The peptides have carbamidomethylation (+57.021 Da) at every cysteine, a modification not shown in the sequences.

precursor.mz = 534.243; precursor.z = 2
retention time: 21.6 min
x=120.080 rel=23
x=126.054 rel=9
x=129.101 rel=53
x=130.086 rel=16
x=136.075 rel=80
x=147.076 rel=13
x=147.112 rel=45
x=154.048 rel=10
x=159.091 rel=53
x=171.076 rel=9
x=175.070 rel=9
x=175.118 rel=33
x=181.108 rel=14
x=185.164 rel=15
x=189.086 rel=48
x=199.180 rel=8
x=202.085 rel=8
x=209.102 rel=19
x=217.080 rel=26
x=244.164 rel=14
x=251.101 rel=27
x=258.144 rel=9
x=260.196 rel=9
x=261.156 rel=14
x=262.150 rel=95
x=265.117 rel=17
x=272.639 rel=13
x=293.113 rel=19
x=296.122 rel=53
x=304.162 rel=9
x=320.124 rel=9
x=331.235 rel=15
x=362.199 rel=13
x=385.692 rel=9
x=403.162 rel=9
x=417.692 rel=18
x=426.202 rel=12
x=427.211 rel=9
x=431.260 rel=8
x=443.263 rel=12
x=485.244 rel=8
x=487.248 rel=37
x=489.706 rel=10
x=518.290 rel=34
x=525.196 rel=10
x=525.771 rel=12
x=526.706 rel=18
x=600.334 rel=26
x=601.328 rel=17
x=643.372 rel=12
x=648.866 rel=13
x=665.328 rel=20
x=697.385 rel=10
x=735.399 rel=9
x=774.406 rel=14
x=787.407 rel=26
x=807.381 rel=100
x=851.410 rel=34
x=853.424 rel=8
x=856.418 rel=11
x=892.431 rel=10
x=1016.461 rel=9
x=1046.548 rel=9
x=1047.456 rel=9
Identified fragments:
y1-18 129.101
immonium W 159.091
a2 189.086
y1 147.112
y5 518.290
y7 851.410
y7-64 787.407
b2 217.080
y6 665.328
y7-17^2+ 417.692
y6-64 601.328
y1-17 130.086
y2 261.156
y7^2+ 426.202
b3 403.162
SGL internal 258.144
y4 431.260
Likeliest peptide: SEWM[Oxidation]SGLNK
ID confidence: 0.99
Other contenders: nothing close
Modifications: oxidation on M4; Elemental formula: C45H70N12O16S; Calculated monoisotopic mass: 1066.4753 Da; Explained intensity: 33%; Protein: Dicer-related helicase (drh-1, G5EDI8); Position in protein: 732-740; Organism: Caenorhabditis elegans; Order not shown by the fragments: S1-E2, G6-L7

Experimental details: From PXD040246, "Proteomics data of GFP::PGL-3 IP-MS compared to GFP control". Sample organism: Caenorhabditis elegans. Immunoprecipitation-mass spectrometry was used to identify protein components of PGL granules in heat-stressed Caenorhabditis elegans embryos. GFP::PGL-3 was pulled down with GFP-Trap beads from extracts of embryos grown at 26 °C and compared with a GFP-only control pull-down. The sample: material: embryos; treatment: heat stress (26 °C); extract: GFP-Trap immunoprecipitation. Digestion: trypsin. Recorded with HCD fragmentation (instrument: Orbitrap Exploris 480).